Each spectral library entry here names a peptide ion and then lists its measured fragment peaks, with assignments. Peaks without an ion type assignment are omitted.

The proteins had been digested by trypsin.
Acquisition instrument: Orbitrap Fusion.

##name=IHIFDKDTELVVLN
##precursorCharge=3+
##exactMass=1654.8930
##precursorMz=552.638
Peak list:
185.163|157 "internal LV-CO"
203.101|74 "internal TE-CO"
213.159|109 "internal LV"
223.154|60 "a2"
229.116|195 "y2-NH3"
231.095|78 "internal TE"
246.143|323 "y2"
251.148|620 "b2"
344.180|69 "internal TEL"
364.233|303 "b3"
511.302|59 "b4"
541.268|148 "b9-H2O++"
550.274|280 "b9++"
597.811|219 "b10-H2O++"
606.815|999 "b10++"
626.326|114 "b5"
647.344|168 "b11-H2O++"
656.349|909 "b11++"
705.885|142 "b12++"
869.452|107 "b7"
1099.539|170 "b9"
1212.625|279 "b10"
1311.694|224 "b11"
Confidence: very strong, 99%

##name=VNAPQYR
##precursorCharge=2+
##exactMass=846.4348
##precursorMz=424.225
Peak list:
136.075|124 "Y immonium"
158.092|104 "y1-NH3"
175.119|269 "y1"
186.124|87 "a2"
197.092|172 "b2-NH3"
214.118|657 "b2"
282.150|263 "y4++"
285.155|128 "b3"
317.670|54 "y5++"
338.183|98 "y2"
466.240|157 "y3"
546.267|61 "y4-NH3"
563.292|999 "y4"
634.329|645 "y5"
731.344|194 "y6-NH3"
748.369|418 "y6"
Confidence: very strong, 99%

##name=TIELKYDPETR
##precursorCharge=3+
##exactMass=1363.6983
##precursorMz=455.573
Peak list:
136.075|281 "Y immonium"
175.119|149 "y1"
187.144|999 "a2"
215.139|189 "b2"
251.635|54 "y4++"
276.166|195 "y2"
407.190|50 "internal KYD"
502.261|778 "y4"
511.264|62 "y8++"
566.784|347 "y9-H2O++"
575.790|124 "y9++"
617.286|166 "y5"
780.349|357 "y6"
908.440|101 "y7"
Confidence: very strong, 99%

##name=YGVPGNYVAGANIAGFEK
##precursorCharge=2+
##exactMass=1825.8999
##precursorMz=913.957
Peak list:
147.112|52 "y1"
155.082|26 "internal PG"
221.091|83 "b2"
269.124|148 "internal PGN"
377.178|23 "internal NYV"
432.188|181 "internal PGNY"
480.244|97 "y4"
531.257|142 "internal PGNYV"
551.282|115 "y5"
571.256|59 "b6-NH3"
602.293|66 "internal PGNYVA"
664.368|38 "y6"
745.868|85 "y15-NH3++"
751.338|43 "b7"
754.381|999 "y15++"
778.406|92 "y7"
803.918|63 "y16++"
849.448|31 "y8"
850.421|31 "b8"
906.465|318 "y9"
977.504|648 "y10"
1076.571|348 "y11"
1239.628|123 "y12"
1353.676|52 "y13"
1410.708|80 "y14"
1507.752|119 "y15"
Confidence: very strong, 99%